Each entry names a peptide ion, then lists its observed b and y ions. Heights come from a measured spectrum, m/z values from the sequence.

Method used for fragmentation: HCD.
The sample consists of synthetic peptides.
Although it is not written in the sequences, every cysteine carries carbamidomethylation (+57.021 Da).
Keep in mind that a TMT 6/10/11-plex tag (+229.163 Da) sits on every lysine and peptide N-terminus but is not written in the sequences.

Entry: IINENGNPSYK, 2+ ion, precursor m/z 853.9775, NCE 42
343.254 100% b1; 723.424 46% y4; 376.276 45% y1; 456.338 41% b2; 570.381 20% b3; 539.339 19% y2; 699.424 13% b4; 984.531 10% b7;
813.467 9% b5; 626.371 8% y3; 870.488 8% b6; 894.488 5% y6; 837.467 4% y5; 569.291 2% y8^2+; 1008.531 2% y7; 1251.617 1% y9

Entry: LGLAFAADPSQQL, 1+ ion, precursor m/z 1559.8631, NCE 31
988.567 100% b8; 802.502 28% b6; 584.397 27% b4; 731.465 25% b5; 873.540 19% b7; 513.360 16% b3; 572.304 10% y5; 343.254 7% b1;
400.276 7% b2; 1428.768 4% b12; 1172.651 3% b10; 1300.710 3% b11; 687.331 1% y6

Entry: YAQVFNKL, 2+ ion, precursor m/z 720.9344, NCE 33
393.234 100% b1; 655.387 91% b7^2+; 750.471 83% y4; 592.329 82% b3; 691.398 66% b4; 464.271 65% b2; 1048.635 59% y7; 849.540 43% y5;
603.403 42% y3; 977.598 29% y6; 489.360 28% y2; 838.466 25% b5; 952.509 15% b6

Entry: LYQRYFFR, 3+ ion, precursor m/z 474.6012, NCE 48
343.254 100% b1; 175.119 78% y1; 506.318 30% b2; 395.742 29% b4^2+; 469.256 25% y3; 322.187 24% y2; 632.319 21% y4; 634.376 11% b3;
540.275 3% y7^2+; 477.274 2% b5^2+; 916.479 2% y6

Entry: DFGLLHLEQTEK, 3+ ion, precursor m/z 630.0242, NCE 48
549.287 100% b3; 662.371 99% b4; 775.455 40% b5; 345.197 30% b1; 376.276 27% y1; 492.266 19% b2; 505.318 14% y2; 606.366 13% y3;
456.761 4% b6^2+; 734.425 4% y4; 863.467 4% y5; 976.551 2% y6

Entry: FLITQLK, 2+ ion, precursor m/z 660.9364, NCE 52
377.239 100% b1; 490.323 47% b2; 376.276 20% y1; 489.360 12% y2; 603.407 11% b3; 704.454 5% b4; 617.418 3% y3; 718.466 3% y4

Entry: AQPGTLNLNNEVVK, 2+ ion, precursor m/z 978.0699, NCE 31
429.266 100% b2; 1526.874 70% y12; 376.276 54% y1; 763.941 39% y12^2+; 475.344 33% y2; 301.207 30% b1; 574.413 18% y3; 931.541 18% y6;
1158.668 18% y8; 1579.864 18% b13; 1480.796 16% b12; 797.472 14% b6; 911.515 13% b7; 684.388 12% b5; 1381.727 12% b11; 817.498 11% y5;
703.455 10% y4; 1024.599 10% b8; 1044.625 9% y7; 1271.752 9% y9; 827.970 8% y13^2+; 1138.642 7% b9; 1654.932 6% y13; 583.340 5% b4;
1252.685 5% b10; 1372.800 5% y10; 1429.821 5% y11; 526.319 2% b3

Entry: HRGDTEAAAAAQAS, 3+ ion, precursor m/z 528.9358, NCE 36
605.312 100% b10^2+; 569.794 76% b9^2+; 640.831 37% b11^2+; 534.275 28% b8^2+; 704.860 14% b12^2+; 177.087 8% y2; 498.757 7% b7^2+; 106.050 4% y1;
348.193 3% b4^2+; 463.238 2% b6^2+; 1280.654 2% b11; 695.379 1% b4

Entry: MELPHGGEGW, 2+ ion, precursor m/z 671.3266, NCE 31
603.337 100% b3; 540.771 60% b8^2+; 569.282 41% b9^2+; 476.250 36% b7^2+; 490.253 36% b2; 447.739 31% b6^2+; 837.449 31% b5; 419.228 30% b5^2+;
700.390 20% b4; 262.119 16% y2; 739.316 16% y7; 642.263 9% y6; 205.097 7% y1; 361.211 6% b1; 505.204 6% y5; 894.471 4% b6;
852.400 3% y8; 391.161 2% y3; 951.492 2% b7; 448.183 1% y4; 981.442 1% y9; 1080.535 1% b8; 1137.556 1% b9